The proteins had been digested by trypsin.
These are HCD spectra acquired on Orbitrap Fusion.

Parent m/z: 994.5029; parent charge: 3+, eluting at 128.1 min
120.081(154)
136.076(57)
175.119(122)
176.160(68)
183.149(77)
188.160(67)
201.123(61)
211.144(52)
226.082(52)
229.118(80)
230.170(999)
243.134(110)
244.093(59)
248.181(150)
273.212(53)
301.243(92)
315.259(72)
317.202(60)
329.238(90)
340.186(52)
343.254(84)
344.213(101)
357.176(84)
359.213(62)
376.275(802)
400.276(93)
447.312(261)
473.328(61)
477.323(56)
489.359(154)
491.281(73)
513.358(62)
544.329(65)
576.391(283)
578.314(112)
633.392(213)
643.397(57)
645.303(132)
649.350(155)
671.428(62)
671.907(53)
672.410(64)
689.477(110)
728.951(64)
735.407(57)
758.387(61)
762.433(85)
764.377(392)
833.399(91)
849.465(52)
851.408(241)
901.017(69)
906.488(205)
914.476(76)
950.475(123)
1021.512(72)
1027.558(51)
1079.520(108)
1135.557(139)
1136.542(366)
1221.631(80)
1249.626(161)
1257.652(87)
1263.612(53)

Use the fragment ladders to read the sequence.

The precursor at m/z 994.5029, charge 3+, has a neutral mass of 2980.487 Da.

The y ions, taken from the C-terminus, build up from water plus a proton (19.018):
y1 376.275: +357.257 = K(+229.16)
y2 447.312: +71.037 = A
y3 633.392: +186.080 = W
y4 762.433: +129.041 = E
y5 849.465: +87.032 = S
y6 906.488: +57.023 = G
y7 1021.512: +115.024 = D
y8 1135.557: +114.045 = N
y9 1263.612: +128.055 = Q
From the last y ion to the whole peptide (MH+): 1717.88 = an unread stretch

b ions: N-terminus first, starting mass one proton (1.007):
b1 344.213: +343.206 = N with the terminal +229.16
b2 491.281: +147.068 = F
b3 578.314: +87.033 = S
b4 649.350: +71.036 = A
b5 764.377: +115.027 = D
b6 851.408: +87.031 = S
b7 950.475: +99.067 = V
b8 1079.520: +129.045 = E
b9 1136.542: +57.022 = G
b10 1249.626: +113.084 = L/I

Given the precursor mass, the b ion at 1249.626 and the y ion at 1263.612 break bonds that are 469.26 apart: an unread stretch

Sequence with mass gaps: [+229.1629]-NFSADSVEGL<gap 469.26>QNDGSEWAK[+229.1629]. L = Leu or Ile.

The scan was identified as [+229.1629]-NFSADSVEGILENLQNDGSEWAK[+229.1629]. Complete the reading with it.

469.26 = LENL (calculated 469.254)
Whole peptide: calculated 2980.482 Da, measured 2980.487.

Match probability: 99%
Assignments:
* 376.275 = y1
* 447.312 = y2
* 633.392 = y3
* 317.202 = y3(2+)
* 762.433 = y4
* 849.465 = y5
* 906.488 = y6
* 1021.512 = y7
* 1135.557 = y8
* 1263.612 = y9
* 344.213 = b1
* 491.281 = b2
* 578.314 = b3
* 649.350 = b4
* 764.377 = b5
* 851.408 = b6
* 950.475 = b7
* 1079.520 = b8
* 1136.542 = b9
* 1249.626 = b10
* 914.476 = y14-H2O(2+)
* 833.399 = b6-H2O
* 1221.631 = a10
* 201.123 = int. VE-CO
* 226.082 = int. EN-H2O
* 229.118 = int. VE
* 243.134 = int. LE
* 244.093 = int. EN
* 357.176 = int. LEN
* 120.081 = F immonium
* 230.170 = intact tag